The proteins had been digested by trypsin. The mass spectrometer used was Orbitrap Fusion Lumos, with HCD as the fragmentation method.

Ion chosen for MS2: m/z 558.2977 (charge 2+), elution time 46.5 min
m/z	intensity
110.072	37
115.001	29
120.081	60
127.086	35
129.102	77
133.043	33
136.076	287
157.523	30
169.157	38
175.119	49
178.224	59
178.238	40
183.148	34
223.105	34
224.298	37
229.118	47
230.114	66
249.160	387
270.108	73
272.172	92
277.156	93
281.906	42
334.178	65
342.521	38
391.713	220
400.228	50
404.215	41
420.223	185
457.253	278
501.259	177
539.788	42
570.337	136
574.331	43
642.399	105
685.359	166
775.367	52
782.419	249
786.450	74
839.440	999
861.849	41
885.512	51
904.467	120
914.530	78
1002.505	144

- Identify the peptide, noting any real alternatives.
  LYGPDIGQPR, probability 99%

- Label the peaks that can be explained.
  m/z 175.119: y1
m/z 272.172: y2
m/z 400.228: y3
m/z 457.253: y4
m/z 570.337: y5
m/z 685.359: y6
m/z 782.419: y7
m/z 391.713: y7^2
m/z 839.440: y8
m/z 420.223: y8^2
m/z 1002.505: y9
m/z 277.156: b2
m/z 334.178: b3
m/z 249.160: a2
m/z 229.118: DI internal
m/z 270.108: GPD internal
m/z 136.076: imm(Y)

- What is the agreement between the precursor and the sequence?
  Since the calculated m/z is 558.2958, the error works out to +3.3 ppm.

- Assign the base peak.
  The peak at m/z 839.440 comes from y8, that is, the last 8 residues (GPDIGQPR), charge 1+.

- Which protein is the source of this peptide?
  Heparanase (Hpse, Q6YGZ1), residues 255 to 264.

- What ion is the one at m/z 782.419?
  For m/z 782.419, the assignment is y7: the last 7 residues (PDIGQPR), charge 1+.